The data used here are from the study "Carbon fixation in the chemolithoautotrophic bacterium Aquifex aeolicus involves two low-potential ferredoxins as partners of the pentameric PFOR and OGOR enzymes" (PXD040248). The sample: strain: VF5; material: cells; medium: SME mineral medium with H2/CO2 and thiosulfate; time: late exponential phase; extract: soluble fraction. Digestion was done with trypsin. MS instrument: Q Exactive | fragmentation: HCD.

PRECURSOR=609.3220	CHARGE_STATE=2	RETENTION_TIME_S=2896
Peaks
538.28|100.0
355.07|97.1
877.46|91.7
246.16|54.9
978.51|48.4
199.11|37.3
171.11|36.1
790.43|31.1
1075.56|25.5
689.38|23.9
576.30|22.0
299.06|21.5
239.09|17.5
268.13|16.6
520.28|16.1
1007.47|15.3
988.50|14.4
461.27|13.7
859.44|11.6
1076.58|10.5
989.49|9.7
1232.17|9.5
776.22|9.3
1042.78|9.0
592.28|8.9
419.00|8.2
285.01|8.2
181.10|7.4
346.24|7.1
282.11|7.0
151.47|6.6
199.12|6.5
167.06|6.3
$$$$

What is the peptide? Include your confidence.
AAPTSTIDSNIK, 99%

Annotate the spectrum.
* 171.11 = PT-CO internal
* 181.10 = PT-H2O internal
* 199.11 = PT internal
* 461.27 = y4
* 538.28 = y10 2+
* 576.30 = y5
* 689.38 = y6
* 790.43 = y7
* 859.44 = y8-H2O
* 877.46 = y8
* 978.51 = y9
* 1075.56 = y10

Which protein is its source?
Methylthioribose-1-phosphate isomerase (mtnA, O67879), residues 381 to 392.